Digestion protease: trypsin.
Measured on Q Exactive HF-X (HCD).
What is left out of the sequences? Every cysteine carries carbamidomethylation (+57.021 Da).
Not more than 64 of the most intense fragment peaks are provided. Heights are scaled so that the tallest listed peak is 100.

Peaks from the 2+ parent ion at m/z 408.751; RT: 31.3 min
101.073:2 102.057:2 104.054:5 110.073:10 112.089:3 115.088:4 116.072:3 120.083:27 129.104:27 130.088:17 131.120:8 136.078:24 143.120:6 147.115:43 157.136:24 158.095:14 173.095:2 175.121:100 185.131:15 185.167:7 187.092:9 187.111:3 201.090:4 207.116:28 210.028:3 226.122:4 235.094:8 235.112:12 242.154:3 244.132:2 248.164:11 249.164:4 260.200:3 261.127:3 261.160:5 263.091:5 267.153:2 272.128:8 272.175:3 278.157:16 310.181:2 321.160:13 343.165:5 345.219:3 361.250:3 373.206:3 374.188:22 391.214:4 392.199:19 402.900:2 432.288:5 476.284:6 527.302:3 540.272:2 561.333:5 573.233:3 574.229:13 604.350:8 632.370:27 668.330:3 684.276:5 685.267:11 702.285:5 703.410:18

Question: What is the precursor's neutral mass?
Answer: Mass (neutral) 815.487 Da, computed as (m/z − 1.00728) × 2.

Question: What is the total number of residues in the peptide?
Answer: Number of residues: 8.

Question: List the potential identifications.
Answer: LAAEAITK (99%)

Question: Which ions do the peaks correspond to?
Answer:
ion	m/z
y(1)+	147.115
y(1)-H2O+	129.104
y(6)+	632.370
a(2)+	157.136
y(7)+	703.410
y(1)-NH3+	130.088
b(2)+	185.131
y(2)+	248.164
internal AAE	272.128
y(4)+	432.288
internal AAEA	343.165
y(5)+	561.333
y(3)+	361.250
imm(E)	102.057

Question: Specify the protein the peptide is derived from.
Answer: M20/M25/M40 family metallo-hydrolase (RAK27_08120, A0AAW9K5U7, Carnobacterium maltaromaticum), residues 299 to 306.

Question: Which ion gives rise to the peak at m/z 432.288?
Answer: The annotation at m/z 432.288 is y(4)+, which stands for the last 4 residues (AITK), charge 1+.